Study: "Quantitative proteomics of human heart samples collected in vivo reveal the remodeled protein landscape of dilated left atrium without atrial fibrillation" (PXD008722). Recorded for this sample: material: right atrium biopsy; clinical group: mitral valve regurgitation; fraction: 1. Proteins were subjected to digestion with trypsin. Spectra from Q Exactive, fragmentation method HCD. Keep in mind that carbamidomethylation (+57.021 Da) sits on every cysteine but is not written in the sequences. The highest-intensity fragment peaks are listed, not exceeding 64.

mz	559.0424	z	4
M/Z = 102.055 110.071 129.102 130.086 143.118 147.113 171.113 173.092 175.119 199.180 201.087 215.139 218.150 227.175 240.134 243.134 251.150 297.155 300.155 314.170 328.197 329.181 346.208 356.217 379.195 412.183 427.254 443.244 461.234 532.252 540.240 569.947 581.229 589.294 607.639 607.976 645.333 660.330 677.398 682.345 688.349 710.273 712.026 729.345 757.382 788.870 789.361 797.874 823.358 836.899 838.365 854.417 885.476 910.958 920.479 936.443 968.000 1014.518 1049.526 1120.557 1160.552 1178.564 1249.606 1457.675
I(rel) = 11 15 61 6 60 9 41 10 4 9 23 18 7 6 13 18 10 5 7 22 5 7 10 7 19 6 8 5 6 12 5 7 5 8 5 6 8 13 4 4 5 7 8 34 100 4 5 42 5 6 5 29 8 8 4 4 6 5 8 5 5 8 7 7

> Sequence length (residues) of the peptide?
Number of residues: 20.

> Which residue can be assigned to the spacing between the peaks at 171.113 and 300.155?
Measured gap 129.042 versus residue mass 129.043: a match to glutamate (E).

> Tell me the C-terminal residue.
Lysine (K)

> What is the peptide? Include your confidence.
VAELILHGQEEEKPAQDQAK
Chance of being right: 0.99

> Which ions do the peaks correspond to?
y7 at 757.382 | y1-H2O at 129.102 | a2 at 143.118 | y14^2 at 797.874 | b2 at 171.113 | y13^2 at 729.345 | y15^2 at 854.417 | AE internal at 201.087 | AEL internal at 314.170 | y7^2 at 379.195 | EL-CO internal at 215.139 | EL internal at 243.134 | H immonium at 110.071 | y6 at 660.330 | y14^3 at 532.252 | E immonium at 102.055 | y3 at 346.208 | AE-CO internal at 173.092 | LH internal at 251.150 | y1 at 147.113 | LI-CO internal at 199.180 | y8 at 885.476 | y17^3 at 645.333 | y16^2 at 910.958 | AELI internal at 427.254 | y5 at 589.294 | y19^3 at 712.026 | y2 at 218.150 | ELI internal at 356.217 | y15^3 at 569.947 | y13 at 1457.675 | y3-NH3 at 329.181 | b3 at 300.155 | PAQD internal at 412.183 | y4 at 461.234 | y1-NH3 at 130.086 | LI internal at 227.175 | y16^3 13C at 607.976 | y8^2 at 443.244 | y3-H2O at 328.197 | y14-NH3^2 at 789.361 | PAQ internal at 297.155 | y18^3 at 688.349 | y9 at 1014.518 | y16^3 at 607.639 | PAQDQ internal at 540.240 | y14-H2O^2 at 788.870

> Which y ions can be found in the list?
y1, y2, y3, y4, y5, y6, y7, y8, y9, y13, y14, y15, y16, y17, y18 and y19.

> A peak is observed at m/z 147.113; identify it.
m/z 147.113 corresponds to y1, i.e. the last residue (K), charge 1+.

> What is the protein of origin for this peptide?
Protein NOXP20 (FAM114A1, Q8IWE2), residues 465 to 484.

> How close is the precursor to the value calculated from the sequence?
m/z (calc) = 559.0419; error = +0.8 ppm.